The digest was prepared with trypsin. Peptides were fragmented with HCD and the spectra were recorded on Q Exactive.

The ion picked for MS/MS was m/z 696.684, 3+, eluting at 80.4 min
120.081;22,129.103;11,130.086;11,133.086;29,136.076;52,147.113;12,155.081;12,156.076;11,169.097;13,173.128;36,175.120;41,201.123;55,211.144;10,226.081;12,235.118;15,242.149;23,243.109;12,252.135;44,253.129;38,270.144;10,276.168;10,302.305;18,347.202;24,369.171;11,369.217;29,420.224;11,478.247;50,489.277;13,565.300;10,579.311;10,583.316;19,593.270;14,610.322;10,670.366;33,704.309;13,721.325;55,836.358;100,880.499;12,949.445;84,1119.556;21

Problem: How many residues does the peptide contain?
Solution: A total of 19 residues.

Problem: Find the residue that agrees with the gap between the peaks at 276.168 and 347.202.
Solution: Delta = 71.034; match: alanine (A) (residue mass 71.037).

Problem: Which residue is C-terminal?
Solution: Residue: arginine (R).

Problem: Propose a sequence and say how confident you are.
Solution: LSLQDAVNQGLIDQDMATR
Probability correct: 99%

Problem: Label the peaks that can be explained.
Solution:
173.13 → a2
175.12 → y1
201.12 → b2
242.15 → int. LQ
243.11 → int. NQ
276.17 → y2
347.20 → y3
478.25 → y4
593.27 → y5
610.32 → b6-H2O
704.31 → y6-NH3
721.33 → y6
836.36 → y7
949.45 → y8
1119.56 → y10

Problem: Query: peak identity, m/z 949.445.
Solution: The peak at m/z 949.445 belongs to y8, i.e. the last 8 residues (IDQDMATR), charge 1+.